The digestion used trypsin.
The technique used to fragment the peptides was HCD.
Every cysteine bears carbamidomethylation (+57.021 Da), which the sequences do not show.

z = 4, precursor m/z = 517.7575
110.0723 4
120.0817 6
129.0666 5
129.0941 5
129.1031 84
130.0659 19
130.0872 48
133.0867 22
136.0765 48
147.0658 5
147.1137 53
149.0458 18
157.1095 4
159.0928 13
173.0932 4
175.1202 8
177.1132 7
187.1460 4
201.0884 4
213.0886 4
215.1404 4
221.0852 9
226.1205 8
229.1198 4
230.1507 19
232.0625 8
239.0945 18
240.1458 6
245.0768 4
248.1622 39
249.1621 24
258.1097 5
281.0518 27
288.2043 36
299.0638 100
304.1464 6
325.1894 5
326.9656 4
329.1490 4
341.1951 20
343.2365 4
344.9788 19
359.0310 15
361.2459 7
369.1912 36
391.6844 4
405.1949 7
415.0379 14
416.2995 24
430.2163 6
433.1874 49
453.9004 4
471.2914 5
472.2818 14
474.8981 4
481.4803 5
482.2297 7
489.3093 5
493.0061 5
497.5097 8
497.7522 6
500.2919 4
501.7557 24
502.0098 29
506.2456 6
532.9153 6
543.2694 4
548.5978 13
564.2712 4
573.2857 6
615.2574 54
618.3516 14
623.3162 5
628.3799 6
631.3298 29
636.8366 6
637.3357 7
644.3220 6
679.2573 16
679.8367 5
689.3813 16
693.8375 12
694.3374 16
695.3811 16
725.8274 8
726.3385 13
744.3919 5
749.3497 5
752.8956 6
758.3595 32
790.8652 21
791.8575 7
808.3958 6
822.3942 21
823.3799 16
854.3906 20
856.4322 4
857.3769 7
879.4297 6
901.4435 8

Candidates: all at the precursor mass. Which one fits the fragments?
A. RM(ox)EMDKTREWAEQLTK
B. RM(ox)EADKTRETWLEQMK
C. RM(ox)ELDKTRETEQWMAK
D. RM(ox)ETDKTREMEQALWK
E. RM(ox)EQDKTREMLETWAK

Option A: RM(ox)EMDKTREWAEQLTK. b and y ions matched: 14 for A, 3 for B, 3 for C, 3 for D and 3 for E.

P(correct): 0.98
Assigned peaks: 129.1031 y1-H2O, 130.0872 y1-NH3, 147.1137 y1, 159.0928 immonium W, 230.1507 y2-H2O, 240.1458 b2-CH4SO, 248.1622 y2, 304.1464 b2, 329.1490 internal AEQ, 343.2365 y3-H2O, 361.2459 y3, 369.1912 b3-CH4SO, 405.1949 a3, 433.1874 b3, 471.2914 y4-H2O, 472.2818 y4-NH3, 489.3093 y4, 501.7557 p-CH4SO^4+, 502.0098 p-CH4SO^4+ 13C, 543.2694 internal REWA, 615.2574 b5-CH4SO, 618.3516 y5, 631.3298 y10^2+, 679.2573 b5, 689.3813 y6, 695.3811 y11^2+, 725.8274 b11^2+, 744.3919 y12-NH3^2+, 752.8956 y12^2+, 854.3906 b13^2+